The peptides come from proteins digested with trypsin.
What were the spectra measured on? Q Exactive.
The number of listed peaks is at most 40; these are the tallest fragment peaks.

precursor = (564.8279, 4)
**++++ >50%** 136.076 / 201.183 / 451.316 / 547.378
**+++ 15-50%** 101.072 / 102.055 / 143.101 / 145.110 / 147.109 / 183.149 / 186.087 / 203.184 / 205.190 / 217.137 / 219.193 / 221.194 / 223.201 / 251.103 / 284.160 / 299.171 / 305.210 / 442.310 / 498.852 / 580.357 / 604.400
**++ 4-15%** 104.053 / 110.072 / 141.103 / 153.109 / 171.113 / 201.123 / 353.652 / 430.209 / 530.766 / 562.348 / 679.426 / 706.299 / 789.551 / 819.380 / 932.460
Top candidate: LGQMIVDYENPLK[iTRAQ8plex]K[iTRAQ8plex]
Probability correct: 99%
PTMs: an iTRAQ 8-plex tag on K13 and an iTRAQ 8-plex tag on K14 | Formula: C88[13C]14H170N24[15N]2O28S
Fragment annotation: y1 at 451.32, y2++ at 442.31, y3++ at 498.85, y4++ at 547.38, y5++ at 604.40, b2 at 171.11, b3 at 299.17, b4 at 430.21, imm Q at 101.07, imm E at 102.06, imm M at 104.05, imm Y at 136.08, cleaved tag at 305.21